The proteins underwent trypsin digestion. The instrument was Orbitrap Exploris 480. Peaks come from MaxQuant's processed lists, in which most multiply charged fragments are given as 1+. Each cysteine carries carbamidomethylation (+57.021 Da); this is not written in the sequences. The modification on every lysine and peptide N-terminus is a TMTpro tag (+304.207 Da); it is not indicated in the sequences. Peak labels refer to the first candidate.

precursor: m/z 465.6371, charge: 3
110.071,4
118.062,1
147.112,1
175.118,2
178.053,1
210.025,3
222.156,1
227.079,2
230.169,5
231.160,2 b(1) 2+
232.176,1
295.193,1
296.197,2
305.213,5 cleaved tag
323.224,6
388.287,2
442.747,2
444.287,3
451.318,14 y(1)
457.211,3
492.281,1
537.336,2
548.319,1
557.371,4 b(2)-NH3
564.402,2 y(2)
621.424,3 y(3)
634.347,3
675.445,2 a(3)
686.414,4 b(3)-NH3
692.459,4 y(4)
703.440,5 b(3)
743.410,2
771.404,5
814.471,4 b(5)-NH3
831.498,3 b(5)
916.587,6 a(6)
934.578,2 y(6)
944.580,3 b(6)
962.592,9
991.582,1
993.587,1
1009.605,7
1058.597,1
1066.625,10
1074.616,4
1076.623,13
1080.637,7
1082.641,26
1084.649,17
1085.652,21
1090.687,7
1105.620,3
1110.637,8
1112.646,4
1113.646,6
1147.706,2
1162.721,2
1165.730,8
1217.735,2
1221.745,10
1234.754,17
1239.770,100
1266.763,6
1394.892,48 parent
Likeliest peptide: RIEAGLK
Estimated probability: 90%
Formula: C50[13C]14H113N13[15N]4O16
Theoretical neutral mass: 1393.8902 Da
Precursor mass error: -0.5 ppm
Intensity explained: 24%
Backbone bonds with an ion: 5 of 6
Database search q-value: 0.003
Stretches of unproven order: I2-E3